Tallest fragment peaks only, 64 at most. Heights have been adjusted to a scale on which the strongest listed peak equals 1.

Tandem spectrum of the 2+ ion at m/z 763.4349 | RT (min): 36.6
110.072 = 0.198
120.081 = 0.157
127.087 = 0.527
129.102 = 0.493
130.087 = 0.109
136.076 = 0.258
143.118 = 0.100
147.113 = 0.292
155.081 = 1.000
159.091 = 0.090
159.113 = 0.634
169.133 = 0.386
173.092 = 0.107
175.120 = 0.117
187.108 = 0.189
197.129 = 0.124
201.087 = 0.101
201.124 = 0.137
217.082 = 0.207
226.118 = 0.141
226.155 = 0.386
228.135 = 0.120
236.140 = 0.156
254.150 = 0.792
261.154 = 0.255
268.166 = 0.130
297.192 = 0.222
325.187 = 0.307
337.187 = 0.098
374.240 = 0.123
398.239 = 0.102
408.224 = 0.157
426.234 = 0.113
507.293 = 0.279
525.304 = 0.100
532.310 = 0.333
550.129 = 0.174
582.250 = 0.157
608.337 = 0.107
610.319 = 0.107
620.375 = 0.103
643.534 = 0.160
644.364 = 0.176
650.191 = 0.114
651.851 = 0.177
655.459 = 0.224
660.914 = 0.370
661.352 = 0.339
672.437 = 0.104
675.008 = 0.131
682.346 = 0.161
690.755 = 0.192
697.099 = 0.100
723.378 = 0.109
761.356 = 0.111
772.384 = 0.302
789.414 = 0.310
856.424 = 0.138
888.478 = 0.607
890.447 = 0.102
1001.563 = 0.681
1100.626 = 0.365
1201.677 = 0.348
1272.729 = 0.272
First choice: GPVATVLVQEGTLNK
Confidence in the match: high
Mass error: +2.7 ppm | Intensity explained: 64% | Residues whose order the peaks leave open: G1-P2, G11-T12
Explained peaks: 155.081 is b2, 254.150 is b3, 1001.563 is y9, 888.478 is y8, 127.087 is a2, 129.102 is y1-H2O, 226.155 is a3, 169.133 is PV-CO internal, 1100.626 is y10, 1201.677 is y11, 661.352 is y6, 532.310 is y5, 789.414 is y7, 325.187 is b4, 772.384 is y7-NH3, 147.113 is y1, 507.293 is b6-H2O, 261.154 is y2, 297.192 is a4, 408.224 is b5-H2O, 236.140 is b3-H2O, 201.124 is TV internal, 268.166 is PVA internal, 197.129 is PV internal, 374.240 is y3, 228.135 is VQ internal, 426.234 is b5, 130.087 is y1-NH3, 173.092 is AT internal, 620.375 is b7-H2O, 398.239 is a5, 525.304 is b6

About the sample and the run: Enzymatic digestion was performed using trypsin. Setup: Q Exactive HF, HCD.